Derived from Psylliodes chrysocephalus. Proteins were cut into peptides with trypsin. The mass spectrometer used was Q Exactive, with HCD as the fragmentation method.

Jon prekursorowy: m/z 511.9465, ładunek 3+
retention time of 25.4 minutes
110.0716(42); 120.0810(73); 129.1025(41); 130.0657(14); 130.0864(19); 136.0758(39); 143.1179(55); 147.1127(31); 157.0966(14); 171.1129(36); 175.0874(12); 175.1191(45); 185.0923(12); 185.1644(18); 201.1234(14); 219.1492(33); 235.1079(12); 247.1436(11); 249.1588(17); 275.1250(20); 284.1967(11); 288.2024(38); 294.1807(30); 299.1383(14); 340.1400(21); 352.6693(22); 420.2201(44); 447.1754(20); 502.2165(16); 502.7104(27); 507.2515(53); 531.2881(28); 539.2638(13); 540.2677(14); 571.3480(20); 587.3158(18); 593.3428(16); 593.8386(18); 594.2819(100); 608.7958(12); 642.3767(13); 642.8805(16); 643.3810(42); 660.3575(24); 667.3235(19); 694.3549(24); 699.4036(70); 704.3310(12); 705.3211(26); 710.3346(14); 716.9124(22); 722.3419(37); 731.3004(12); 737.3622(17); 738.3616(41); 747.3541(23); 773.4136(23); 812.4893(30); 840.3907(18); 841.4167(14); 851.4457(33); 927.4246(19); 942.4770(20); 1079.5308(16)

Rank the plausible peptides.
KSELLAGLQSSGSTR
ID confidence: 99%

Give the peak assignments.
y6 594.2819; b7 699.4036; y5 507.2515; y1 175.1191; y4 420.2201; y7 722.3419; b8 812.4893; y7-NH3 705.3211; y7-H2O++ 352.6693; b5 571.3480; b6 642.3767; y7-H2O 704.3310

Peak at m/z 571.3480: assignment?
The peak at m/z 571.3480 is the ion b5, which here means the first 5 residues (KSELL), charge 1+.

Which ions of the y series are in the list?
y1, y4, y5, y6 and y7.

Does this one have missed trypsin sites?
Uncut after K1; total 1.

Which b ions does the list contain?
b5, b6, b7 and b8.